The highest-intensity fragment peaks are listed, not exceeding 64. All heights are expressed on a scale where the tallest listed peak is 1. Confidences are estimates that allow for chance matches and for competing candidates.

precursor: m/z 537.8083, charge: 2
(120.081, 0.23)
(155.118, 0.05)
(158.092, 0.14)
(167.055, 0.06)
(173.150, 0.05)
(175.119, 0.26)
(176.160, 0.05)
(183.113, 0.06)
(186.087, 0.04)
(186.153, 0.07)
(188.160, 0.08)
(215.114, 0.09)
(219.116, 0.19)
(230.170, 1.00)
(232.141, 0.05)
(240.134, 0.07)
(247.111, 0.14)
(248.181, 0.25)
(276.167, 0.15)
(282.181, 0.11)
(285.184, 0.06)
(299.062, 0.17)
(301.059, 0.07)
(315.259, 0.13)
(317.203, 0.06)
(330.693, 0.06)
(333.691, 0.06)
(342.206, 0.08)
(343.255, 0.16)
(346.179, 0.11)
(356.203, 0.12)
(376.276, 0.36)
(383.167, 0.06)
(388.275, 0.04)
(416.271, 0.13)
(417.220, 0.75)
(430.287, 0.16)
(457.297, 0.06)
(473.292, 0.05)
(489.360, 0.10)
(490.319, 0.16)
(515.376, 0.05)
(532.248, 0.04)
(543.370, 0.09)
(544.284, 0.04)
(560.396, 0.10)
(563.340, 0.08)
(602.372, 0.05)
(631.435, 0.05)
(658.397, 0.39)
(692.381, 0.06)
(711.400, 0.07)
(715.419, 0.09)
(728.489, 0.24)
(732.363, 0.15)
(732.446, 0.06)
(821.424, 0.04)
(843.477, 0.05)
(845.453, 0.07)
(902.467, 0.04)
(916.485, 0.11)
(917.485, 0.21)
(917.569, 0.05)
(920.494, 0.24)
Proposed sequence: (tmt)-LSLDGQGR (0.99)
Molecular formula: C42[13C]4H80N13[15N]O15
Matched intensity: 42%
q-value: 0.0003
Taxon: Homo sapiens
Observed mass: 1073.602 Da
Order taken from the database: none
Annotated peaks:
| m/z | ion |
|---|---|
| 158.092 | y1-NH3 |
| 175.119 | y1 |
| 215.114 | y2-NH3 |
| 230.170 | tag ion |
| 232.141 | y2 |
| 315.259 | a1 |
| 343.255 | b1 |
| 417.220 | y4 |
| 430.287 | b2 |
| 515.376 | a3 |
| 532.248 | y5 |
| 543.370 | b3 |
| 658.397 | b4 |
| 715.419 | b5 |
| 732.363 | y7 |
| 843.477 | b6 |

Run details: Sample from Homo sapiens. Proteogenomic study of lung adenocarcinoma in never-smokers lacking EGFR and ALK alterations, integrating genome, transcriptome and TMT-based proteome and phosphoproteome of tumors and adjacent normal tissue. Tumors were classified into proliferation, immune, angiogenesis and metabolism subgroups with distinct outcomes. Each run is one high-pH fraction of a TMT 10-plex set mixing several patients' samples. Recorded for this sample: material: lung tissue; clinical group: never-smoker lung adenocarcinoma without EGFR or ALK alteration; extract: tryptic peptides, high-pH reversed-phase fraction, global proteome; fraction: 21. The protease here was trypsin. MS/MS on Q Exactive, fragmentation by HCD.